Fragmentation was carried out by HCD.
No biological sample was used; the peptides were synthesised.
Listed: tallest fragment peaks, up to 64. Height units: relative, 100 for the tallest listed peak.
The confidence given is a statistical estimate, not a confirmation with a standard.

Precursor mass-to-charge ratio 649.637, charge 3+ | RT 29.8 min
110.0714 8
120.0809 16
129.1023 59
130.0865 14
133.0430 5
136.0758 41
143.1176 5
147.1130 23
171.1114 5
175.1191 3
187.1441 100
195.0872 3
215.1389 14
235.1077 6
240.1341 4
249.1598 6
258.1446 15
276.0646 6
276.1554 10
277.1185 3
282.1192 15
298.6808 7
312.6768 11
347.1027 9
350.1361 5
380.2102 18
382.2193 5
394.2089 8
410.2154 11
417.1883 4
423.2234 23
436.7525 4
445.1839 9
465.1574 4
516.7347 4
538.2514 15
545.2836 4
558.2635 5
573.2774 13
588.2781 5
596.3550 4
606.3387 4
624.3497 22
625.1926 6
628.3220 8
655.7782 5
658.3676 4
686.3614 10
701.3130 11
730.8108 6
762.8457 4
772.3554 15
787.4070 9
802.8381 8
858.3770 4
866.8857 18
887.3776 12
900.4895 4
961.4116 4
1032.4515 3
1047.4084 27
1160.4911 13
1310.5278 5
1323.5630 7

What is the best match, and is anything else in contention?
1) TLKSGHYIC(cam)DAYDFEK - almost certain

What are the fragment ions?
y1 +K: 147.1130
y2 +E: 276.1554
y3 +F: 423.2234
y4 +D: 538.2514
y5 +Y: 701.3130
y6 +A: 772.3554
y7 +D: 887.3776
y8 +C(cam): 1047.4084
y9 +I: 1160.4911
y10 +Y: 1323.5630
y11++ +H: 730.8108
y13++ +SG: 802.8381
y14++ +K: 866.8857
b2 +TL: 215.1389
b6: 624.3497
b6++: 312.6768
b7 +Y: 787.4070
b7++: 394.2089
b8 +I: 900.4895
b10++ +C(cam)D: 588.2781
b13++ +AYD: 762.8457
y1-H2O: 129.1023
y1-NH3: 130.0865
y2-H2O: 258.1446
y14-NH3++: 858.3770
b6-H2O: 606.3387
a2: 187.1441
a6: 596.3550
GH internal: 195.0872
AY internal: 235.1077
C(cam)D internal: 276.0646
FE internal: 277.1185
SGH internal: 282.1192
C(cam)DA internal: 347.1027
DAY internal: 350.1361
KSGH internal: 410.2154
SGHY internal: 445.1839
imm. H: 110.0714
imm. F: 120.0809
imm. C(cam): 133.0430
imm. Y: 136.0758

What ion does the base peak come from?
The annotation at m/z 187.1441 is a2, which stands for the first 2 residues (TL), charge 1+, minus CO.